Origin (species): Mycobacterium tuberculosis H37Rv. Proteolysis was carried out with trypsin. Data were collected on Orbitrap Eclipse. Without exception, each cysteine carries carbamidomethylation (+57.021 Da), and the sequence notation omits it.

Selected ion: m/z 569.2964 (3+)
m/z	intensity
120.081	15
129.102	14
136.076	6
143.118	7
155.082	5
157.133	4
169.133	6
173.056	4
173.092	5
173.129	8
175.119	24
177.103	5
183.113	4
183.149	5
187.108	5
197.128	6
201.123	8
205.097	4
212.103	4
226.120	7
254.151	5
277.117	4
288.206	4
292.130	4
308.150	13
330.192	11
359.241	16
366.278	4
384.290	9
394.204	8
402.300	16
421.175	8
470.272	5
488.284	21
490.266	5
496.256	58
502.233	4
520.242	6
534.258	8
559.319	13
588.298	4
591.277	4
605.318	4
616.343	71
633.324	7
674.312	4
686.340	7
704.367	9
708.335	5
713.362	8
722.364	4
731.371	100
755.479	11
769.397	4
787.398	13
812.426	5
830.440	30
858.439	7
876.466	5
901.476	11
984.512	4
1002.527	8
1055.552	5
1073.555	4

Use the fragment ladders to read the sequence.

Precursor m/z = 569.2964, charge = 3+, neutral mass = 1704.867 Da.

y ions read from the C-terminal end; the starting point is water plus a proton (19.018):
y1 175.119: +156.101 = R
y2 288.206: +113.087 = L/I
y3 359.241: +71.035 = A
y4 488.284: +129.043 = E
y5 559.319: +71.035 = A
y6 616.343: +57.024 = G
y7 731.371: +115.028 = D
y8 830.440: +99.069 = V
y9 901.476: +71.036 = A
y10 1002.527: +101.051 = T
y11 1073.555: +71.028 = A
Last y ion to MH+: 632.32 = an unassigned stretch

b-ion ladder, read starting at the N-terminus, from a single proton (1.007):
b2 201.123: +200.116 = possibly L/I + S, or T + V (order not shown)
b? 534.258: +333.135 = possibly F + W (order not shown)
b? 633.324: +99.066 = V
b? 704.367: +71.043 = A

Sequence with mass gaps: [200.116 Da][333.135 Da]VATAVDGAEALR. L is written for L/I.

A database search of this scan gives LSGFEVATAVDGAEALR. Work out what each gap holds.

Gap 200.116 -> LS (200.116)
Gap 333.135 -> GFE (333.132)
Whole peptide: calculated 1704.868 Da, measured 1704.867.

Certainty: very high, 99%
Matched peaks:
y_7: 731.371
y_6: 616.343
y_8: 830.440
y_1: 175.119
y_4: 488.284
y_3: 359.241
imm F: 120.081
b_8-H2O: 787.398
y_5: 559.319
y_9: 901.476
b_7: 704.367
internal SGFE: 421.175
y_10: 1002.527
a_2: 173.129
y_7-H2O: 713.362
b_2: 201.123
b_5: 534.258
b_9-H2O: 858.439
b_6: 633.324
internal AT: 173.092
y_11-H2O: 1055.552
internal AT-H2O: 155.082
internal GF-CO: 177.103
y_4-H2O: 470.272
y_8-H2O: 812.426
internal SGF: 292.130
internal GF: 205.097
b_2-H2O: 183.113
y_11: 1073.555
internal FE: 277.117
y_10-H2O: 984.512
y_2: 288.206
internal DG: 173.056